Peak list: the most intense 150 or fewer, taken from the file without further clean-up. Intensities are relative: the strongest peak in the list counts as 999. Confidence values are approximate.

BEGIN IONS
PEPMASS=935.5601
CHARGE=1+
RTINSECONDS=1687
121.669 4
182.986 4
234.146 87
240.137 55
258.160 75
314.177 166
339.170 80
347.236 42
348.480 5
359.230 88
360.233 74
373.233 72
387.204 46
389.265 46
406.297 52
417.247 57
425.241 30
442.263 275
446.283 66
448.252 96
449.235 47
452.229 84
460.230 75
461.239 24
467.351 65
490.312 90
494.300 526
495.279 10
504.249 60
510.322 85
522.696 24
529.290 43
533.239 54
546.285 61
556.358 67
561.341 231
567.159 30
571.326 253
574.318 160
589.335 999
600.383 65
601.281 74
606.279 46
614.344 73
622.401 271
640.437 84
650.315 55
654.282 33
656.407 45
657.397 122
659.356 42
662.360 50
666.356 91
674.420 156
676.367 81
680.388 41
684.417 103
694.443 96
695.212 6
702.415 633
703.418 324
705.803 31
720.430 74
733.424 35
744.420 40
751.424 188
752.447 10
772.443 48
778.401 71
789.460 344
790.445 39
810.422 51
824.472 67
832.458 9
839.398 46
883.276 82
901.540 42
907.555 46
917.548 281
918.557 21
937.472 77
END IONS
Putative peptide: LAEKFLSK (prob. 99%)
Chemical formula: C44H74N10O12
Theoretical neutral mass: 934.5488 Da
Precursor mass error: +4.3 ppm
Intensity explained: 59%
Bonds covered: 6 of 7
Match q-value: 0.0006
From protein: Inositol polyphosphate multikinase (IPMK, Q8NFU5)
Protein's organism: Homo sapiens
Neutral mass: 934.553 Da
Peak annotations: 234.146 -> y2; 347.236 -> y3; 494.300 -> y4; 622.401 -> y5; 751.424 -> y6; 314.177 -> b3; 442.263 -> b4; 589.335 -> b5; 702.415 -> b6; 789.460 -> b7; 733.424 -> y6-H2O; 425.241 -> b4-NH3; 571.326 -> b5-H2O; 684.417 -> b6-H2O; 772.443 -> b7-NH3; 561.341 -> a5; 674.420 -> a6; 917.548 -> prec-H2O; 703.418 -> b6 M+1; 918.557 -> prec-H2O M+1

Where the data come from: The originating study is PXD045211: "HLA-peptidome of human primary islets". Species of origin: Homo sapiens. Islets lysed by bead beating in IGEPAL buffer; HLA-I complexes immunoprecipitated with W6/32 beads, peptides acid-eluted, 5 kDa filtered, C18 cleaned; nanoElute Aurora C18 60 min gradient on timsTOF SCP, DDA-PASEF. Experimental condition: material: pancreatic islets; clinical group: non-diabetic donor; treatment: none (untreated); extract: HLA class I-bound peptides (W6/32 immunoprecipitation). Enzyme field: none; sample not digested. Tandem mass spectra were obtained on timsTOF SCP.